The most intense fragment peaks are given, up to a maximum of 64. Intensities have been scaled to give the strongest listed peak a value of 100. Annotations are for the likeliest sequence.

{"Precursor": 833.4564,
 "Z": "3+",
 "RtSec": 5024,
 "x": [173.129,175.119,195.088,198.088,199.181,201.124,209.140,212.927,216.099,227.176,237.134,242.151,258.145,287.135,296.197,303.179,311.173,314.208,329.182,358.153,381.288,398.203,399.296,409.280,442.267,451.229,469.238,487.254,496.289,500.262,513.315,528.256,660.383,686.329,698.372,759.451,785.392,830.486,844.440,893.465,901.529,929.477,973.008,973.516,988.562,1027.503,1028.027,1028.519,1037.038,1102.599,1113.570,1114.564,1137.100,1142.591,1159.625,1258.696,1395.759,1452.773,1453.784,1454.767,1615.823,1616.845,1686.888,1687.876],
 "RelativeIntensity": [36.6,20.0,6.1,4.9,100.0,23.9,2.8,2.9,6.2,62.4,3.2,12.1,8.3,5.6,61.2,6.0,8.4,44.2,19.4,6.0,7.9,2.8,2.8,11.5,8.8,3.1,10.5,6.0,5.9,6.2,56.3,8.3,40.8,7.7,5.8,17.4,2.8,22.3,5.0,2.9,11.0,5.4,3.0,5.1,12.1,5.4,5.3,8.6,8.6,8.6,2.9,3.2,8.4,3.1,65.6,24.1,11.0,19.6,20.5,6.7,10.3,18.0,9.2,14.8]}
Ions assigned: 175.119 is y1, 303.179 is y2, 513.315 is y4, 660.383 is y5, 759.451 is y6, 830.486 is y7, 901.529 is y8, 988.562 is y9, 1102.599 is y10, 1159.625 is y11, 1258.696 is y12, 1395.759 is y13, 698.372 is y13++, 1452.773 is y14, 1615.823 is y15, 1686.888 is y16, 893.465 is y17++, 227.176 is b2, 314.208 is b3, 496.289 is y4-NH3, 1142.591 is y11-NH3, 1028.027 is y20-NH3++, 296.197 is b3-H2O, 409.280 is b4-H2O, 199.181 is a2, 173.129 is internal-LS-CO, 195.088 is internal-GH, 198.088 is internal-QS-H2O, 201.124 is internal-LS, 209.140 is internal-HV-CO, 216.099 is internal-QS, 237.134 is internal-HV, 242.151 is internal-IQ, 258.145 is internal-SAV, 287.135 is internal-QSA, 311.173 is internal-SIQ-H2O, 329.182 is internal-SIQ, 358.153 is internal-YGH, 442.267 is internal-LSIQ, 1453.784 is y14 M+1
Top candidate: ILSIQSAVAYGHVGNSAAVFPLQR
Confidence: near certain, 99%
Not ruled out: none found
Modifications: none; Theoretical neutral mass: 2497.3441 Da; Mass error: +1.3 ppm; Intensity explained: 84%; Bonds covered: 18 of 23; Protein: pyridoxal kinase (pdxY, A0AAJ6ARE8)

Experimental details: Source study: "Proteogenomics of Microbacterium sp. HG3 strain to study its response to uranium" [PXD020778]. Sample organism: Microbacterium sp. Recorded for this sample: strain: HG3. The protease used was trypsin. MS/MS acquired on Q Exactive HF.